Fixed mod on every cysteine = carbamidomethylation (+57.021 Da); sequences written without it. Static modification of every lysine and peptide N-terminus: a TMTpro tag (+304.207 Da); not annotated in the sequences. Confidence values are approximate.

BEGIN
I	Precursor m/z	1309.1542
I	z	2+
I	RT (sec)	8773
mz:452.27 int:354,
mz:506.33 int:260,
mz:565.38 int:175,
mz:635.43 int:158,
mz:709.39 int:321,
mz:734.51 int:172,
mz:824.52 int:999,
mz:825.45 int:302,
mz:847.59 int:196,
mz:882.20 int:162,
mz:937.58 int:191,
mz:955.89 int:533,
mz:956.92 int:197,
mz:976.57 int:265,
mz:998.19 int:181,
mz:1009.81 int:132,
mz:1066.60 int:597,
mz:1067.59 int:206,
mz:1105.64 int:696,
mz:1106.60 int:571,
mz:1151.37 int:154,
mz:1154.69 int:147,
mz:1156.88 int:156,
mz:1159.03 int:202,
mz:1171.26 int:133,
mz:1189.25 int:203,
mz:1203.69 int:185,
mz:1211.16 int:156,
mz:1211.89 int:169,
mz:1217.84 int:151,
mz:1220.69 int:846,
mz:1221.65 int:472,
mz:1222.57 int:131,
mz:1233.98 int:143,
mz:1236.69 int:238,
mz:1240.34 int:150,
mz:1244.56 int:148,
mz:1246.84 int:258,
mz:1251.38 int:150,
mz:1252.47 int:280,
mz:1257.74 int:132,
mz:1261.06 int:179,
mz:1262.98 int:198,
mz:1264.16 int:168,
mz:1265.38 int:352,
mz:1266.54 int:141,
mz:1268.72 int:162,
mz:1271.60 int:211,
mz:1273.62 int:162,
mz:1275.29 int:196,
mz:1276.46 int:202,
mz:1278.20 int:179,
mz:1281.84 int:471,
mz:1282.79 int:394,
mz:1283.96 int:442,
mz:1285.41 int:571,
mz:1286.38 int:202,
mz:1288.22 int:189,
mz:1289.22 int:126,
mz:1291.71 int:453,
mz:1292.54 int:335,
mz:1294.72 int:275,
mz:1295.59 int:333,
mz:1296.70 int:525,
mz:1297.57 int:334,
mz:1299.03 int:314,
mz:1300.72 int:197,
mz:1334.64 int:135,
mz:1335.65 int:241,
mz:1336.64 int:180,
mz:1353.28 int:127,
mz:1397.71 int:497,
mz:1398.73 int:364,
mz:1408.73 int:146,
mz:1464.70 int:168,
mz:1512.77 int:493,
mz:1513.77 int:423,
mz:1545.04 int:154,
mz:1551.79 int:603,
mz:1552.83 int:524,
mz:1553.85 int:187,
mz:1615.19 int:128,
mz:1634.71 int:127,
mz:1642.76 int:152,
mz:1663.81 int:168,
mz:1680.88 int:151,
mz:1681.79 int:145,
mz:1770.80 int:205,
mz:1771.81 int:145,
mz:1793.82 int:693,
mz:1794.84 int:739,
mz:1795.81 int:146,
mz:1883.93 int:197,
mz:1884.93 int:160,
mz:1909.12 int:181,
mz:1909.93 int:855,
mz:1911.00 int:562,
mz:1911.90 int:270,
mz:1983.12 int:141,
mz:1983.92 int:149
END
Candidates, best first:
1) FLGSDLESEDDEELVEAFLR | confident, 99%
Mods: only the fixed ones | Calculated mass: 2616.2767 Da | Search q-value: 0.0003 | Protein: Coiled-coil domain-containing protein 8 (CCDC8, Q9H0W5) | Organism: Homo sapiens | Order taken from the database: G3-S4, A17-R20
Fragment matches: b1 (452.27); y4 (506.33); b2 (565.38); y5 (635.43); b4 (709.39); y6 (734.51); b5 (824.52); b5 13C (825.45); y7 (847.59); b6 (937.58); y8 (976.57); b7 (1066.60); b7 13C (1067.59); y9 (1105.64); y9 13C (1106.60); y10-17 (1203.69); y10 (1220.69); y10 13C (1221.65); y11 (1335.65); y11 13C (1336.64); b10 (1397.71); b10 13C (1398.73); y12 (1464.70); b11 (1512.77); b11 13C (1513.77); y13 (1551.79); y13 13C (1552.83); y14-17 (1663.81); y14 (1680.88); y14 13C (1681.79); b13 (1770.80); b13 13C (1771.81); y15 (1793.82); y15 13C (1794.84); b14 (1883.93); b14 13C (1884.93); b15 (1983.12); b15 13C (1983.92)

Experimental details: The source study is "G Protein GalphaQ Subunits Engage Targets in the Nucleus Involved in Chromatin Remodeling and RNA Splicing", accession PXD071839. Sample from Homo sapiens. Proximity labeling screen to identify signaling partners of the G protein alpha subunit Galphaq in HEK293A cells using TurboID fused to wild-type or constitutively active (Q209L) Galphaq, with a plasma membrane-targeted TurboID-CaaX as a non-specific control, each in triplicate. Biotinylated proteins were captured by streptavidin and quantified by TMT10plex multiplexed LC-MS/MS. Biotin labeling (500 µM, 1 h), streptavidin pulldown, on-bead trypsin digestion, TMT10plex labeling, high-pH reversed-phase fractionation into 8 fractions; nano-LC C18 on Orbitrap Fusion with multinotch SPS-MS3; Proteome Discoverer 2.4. Recorded for this sample: strain: HEK293A; material: cells; extract: streptavidin pulldown of biotinylated proteins; multiplexed conditions: Galphaq(Q209L)-TurboID, Galphaq(wild type)-TurboID, TurboID-CaaX control. Enzyme used for proteolysis: trypsin. Spectra from Orbitrap Fusion, fragmentation method CID. Fragment tolerance: 0.5 m/z.